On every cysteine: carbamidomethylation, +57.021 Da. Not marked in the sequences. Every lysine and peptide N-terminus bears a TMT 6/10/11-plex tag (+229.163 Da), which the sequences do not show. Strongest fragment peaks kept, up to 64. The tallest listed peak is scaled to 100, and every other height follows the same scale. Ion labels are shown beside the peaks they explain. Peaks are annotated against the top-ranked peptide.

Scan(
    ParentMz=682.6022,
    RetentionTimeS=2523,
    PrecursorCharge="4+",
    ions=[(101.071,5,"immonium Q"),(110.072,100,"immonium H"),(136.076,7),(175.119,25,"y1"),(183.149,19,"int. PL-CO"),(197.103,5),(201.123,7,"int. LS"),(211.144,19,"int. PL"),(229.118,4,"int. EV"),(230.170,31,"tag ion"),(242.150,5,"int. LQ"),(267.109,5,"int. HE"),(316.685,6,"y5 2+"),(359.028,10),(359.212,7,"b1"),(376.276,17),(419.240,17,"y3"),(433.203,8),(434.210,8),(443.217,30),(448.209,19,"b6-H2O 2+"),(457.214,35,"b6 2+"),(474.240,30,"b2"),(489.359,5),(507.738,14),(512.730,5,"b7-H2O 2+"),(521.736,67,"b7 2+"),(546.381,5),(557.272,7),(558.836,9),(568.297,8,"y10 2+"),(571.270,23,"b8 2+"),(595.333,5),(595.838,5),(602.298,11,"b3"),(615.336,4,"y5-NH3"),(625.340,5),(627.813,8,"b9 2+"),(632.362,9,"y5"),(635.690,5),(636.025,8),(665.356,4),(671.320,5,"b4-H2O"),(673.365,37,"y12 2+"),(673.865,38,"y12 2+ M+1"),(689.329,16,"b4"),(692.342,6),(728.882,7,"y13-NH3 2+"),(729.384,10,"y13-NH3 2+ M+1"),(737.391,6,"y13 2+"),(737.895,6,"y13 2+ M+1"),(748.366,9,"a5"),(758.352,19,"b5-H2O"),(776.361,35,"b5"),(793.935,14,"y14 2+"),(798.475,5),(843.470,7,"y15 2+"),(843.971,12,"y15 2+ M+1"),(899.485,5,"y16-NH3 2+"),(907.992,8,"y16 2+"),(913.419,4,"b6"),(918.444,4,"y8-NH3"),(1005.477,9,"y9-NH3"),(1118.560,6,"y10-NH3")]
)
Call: EDQSSHEVLQPLLSSSEGRPFR
Estimated confidence: 99%
Other possibilities: none
Modified residues: only the fixed ones
Chemical formula: C114[13C]4H188N33[15N]O40
Theoretical neutral mass: 2726.3827 Da
Bonds covered: 14 of 21
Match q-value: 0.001
Protein: HECT domain E3 ubiquitin protein ligase 4 (Hectd4, E9Q2E4)
Residues: 1960-1981
Organism: Mus musculus
Measured neutral mass: 2726.380 Da

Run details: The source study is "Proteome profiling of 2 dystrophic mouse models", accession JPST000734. The sample material stems from Mus musculus. Sample conditions: strain: C57BL/6 background; material: tibialis anterior muscle; health: mixed: healthy and Duchenne muscular dystrophy models; multiplexed genotypes: wild type, mdx, mdx52 (3 mice each); fraction: IEF fraction 64. Cleaved with trypsin. The instrument in this experiment was Q Exactive; ions were fragmented by HCD.